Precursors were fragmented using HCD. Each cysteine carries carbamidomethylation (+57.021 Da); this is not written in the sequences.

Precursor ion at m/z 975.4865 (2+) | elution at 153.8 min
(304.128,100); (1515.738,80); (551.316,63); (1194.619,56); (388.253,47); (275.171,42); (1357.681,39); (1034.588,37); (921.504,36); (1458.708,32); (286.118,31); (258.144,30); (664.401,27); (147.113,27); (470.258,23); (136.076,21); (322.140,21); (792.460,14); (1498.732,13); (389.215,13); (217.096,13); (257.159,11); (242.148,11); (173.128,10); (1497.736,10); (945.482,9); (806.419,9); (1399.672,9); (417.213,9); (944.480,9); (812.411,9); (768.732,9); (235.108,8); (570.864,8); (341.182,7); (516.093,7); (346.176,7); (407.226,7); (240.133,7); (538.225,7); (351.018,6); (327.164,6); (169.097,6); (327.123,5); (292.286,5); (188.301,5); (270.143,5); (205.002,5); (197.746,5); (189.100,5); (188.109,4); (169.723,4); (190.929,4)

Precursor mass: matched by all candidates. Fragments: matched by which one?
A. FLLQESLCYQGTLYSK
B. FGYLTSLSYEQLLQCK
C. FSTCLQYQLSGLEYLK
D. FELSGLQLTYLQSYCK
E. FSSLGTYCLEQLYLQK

E.

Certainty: near certain
Labelled peaks:
y1: 147.113
y2: 275.171
y3: 388.253
y4: 551.316
y5: 664.401
y6: 792.460
y7: 921.504
y8: 1034.588
y9: 1194.619
y10: 1357.681
y11: 1458.708
y12: 1515.738
b2: 235.108
b3: 322.140
b12: 1399.672
y2-H2O: 257.159
y2-NH3: 258.144
y12-H2O: 1497.736
y12-NH3: 1498.732
b2-H2O: 217.096
b3-H2O: 304.128
b4-H2O: 417.213
internal QL: 242.148
imm. Y: 136.076